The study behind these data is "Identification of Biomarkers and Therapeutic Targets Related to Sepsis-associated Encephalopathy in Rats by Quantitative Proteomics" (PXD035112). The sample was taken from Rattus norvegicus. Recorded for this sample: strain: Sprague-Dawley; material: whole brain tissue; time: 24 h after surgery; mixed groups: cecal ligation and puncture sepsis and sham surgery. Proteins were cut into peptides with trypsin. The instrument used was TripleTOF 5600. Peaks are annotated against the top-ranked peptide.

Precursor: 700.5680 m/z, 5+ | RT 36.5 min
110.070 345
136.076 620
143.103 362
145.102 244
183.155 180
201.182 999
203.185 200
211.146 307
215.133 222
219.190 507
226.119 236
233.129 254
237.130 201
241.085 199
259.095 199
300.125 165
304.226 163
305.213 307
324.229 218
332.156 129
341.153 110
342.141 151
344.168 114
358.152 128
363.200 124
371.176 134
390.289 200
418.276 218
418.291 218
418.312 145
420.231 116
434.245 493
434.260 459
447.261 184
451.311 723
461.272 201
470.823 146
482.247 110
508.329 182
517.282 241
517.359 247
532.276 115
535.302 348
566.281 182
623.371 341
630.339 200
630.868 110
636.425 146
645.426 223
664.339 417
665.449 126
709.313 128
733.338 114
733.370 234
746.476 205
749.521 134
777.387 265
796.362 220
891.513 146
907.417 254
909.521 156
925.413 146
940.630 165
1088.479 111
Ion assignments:
mz,ion
451.311,y1 +K(itraq8)
508.329,y2 +G
418.291,b1 +(itraq8)-I
517.359,b2 +V
645.426,b3 +Q
746.476,b4 +T
909.521,b5 +Y
630.339,b8++ +HVN
891.513,b5-H2O
390.289,a1
110.070,H immonium
136.076,Y immonium
Assignment: (itraq8)-IVQTYHVNMAGTNPYTTITPQEINGK(itraq8), probability 0.60
Precursor neutral mass: 3497.804 Da